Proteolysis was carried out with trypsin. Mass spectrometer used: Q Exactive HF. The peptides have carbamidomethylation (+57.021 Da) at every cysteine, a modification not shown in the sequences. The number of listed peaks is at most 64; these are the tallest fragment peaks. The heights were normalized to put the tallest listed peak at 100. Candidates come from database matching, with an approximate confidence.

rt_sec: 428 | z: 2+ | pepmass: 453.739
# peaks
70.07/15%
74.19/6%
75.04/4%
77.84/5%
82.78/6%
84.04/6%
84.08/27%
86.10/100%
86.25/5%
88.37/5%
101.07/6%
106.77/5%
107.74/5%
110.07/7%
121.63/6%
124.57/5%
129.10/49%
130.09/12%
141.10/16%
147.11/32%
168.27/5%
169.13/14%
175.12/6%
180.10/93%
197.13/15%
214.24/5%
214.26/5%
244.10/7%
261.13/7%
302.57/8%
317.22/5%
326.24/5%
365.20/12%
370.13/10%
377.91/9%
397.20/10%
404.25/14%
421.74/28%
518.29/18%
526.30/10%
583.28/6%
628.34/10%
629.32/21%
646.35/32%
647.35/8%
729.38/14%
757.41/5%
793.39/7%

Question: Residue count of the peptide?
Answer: 8 amino acid residues.

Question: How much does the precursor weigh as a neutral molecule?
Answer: 905.463 Da, calculated as (m/z − 1.00728) × 2.

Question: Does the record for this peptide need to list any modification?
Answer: Yes. Modification entry: oxidation on M2.

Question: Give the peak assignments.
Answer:
y1 +K	147.11
y3 +GL	317.22
y4 +S	404.25
y5 +N	518.29
y6 +Q	646.35
y7 +M[Oxidation]	793.39
y7++	397.20
b2 +LM[Oxidation]	261.13
y1-H2O	129.10
y1-NH3	130.09
y6-H2O	628.34
y6-NH3	629.32
y7-CH4SO++	365.20
b2-CH4SO	197.13
b6-CH4SO	583.28
prec-CH4SO++	421.74
Q-NH3 immonium	84.04
K-NH3 immonium	84.08
L/I immonium	86.10
Q immonium	101.07

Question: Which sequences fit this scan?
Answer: LM[Oxidation]QNSGLK (confident)